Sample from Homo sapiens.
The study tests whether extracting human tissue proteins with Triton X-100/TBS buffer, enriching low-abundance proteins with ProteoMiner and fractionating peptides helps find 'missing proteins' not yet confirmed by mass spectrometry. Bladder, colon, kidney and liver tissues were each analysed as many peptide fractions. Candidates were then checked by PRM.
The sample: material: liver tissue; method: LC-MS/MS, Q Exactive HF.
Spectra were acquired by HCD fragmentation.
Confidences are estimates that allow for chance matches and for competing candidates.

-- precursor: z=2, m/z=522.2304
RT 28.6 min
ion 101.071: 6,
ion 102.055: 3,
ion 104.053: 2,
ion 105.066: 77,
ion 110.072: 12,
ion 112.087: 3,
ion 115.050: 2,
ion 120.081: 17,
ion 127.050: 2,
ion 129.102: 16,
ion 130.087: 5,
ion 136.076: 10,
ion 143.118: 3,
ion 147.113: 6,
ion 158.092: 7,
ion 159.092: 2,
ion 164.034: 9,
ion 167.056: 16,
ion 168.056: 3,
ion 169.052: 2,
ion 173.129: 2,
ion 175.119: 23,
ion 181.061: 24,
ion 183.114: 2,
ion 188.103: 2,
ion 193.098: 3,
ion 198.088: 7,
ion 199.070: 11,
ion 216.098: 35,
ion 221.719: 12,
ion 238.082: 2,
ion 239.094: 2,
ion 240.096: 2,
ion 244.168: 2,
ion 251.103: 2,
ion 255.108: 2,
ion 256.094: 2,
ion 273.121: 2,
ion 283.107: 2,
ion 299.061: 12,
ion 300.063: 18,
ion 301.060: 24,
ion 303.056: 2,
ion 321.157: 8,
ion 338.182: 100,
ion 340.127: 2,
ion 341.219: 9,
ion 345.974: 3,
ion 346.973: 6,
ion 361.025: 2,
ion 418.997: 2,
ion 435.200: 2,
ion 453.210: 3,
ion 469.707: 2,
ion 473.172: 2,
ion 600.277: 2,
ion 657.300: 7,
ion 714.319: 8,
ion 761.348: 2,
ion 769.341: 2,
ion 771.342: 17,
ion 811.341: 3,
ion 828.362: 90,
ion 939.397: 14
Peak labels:
y1: 175.119
y2: 338.182
y3: 453.210
y4: 600.277
y5: 657.300
y6: 714.319
y7: 771.342
y8: 828.362
b2: 216.098
b3: 273.121
y1-17: 158.092
y2-17: 321.157
y3-18: 435.200
y8-17: 811.341
y9-17: 939.397
y9-18^2: 469.707
b2-18: 198.088
b2-17: 199.070
b3-18: 255.108
b3-17: 256.094
a2: 188.103
internal GG: 115.050
immonium Q: 101.071
immonium R-17: 112.087
immonium F: 120.081
immonium Y: 136.076
Sequence: SQGGGGFDYR
Match confidence: 0.99
Mods: none
Precursor mass error: -0.6 ppm
Bond coverage: 8 of 9
Neutral mass: 1042.446 Da
Order not fixed by the main ion series: S1-Q2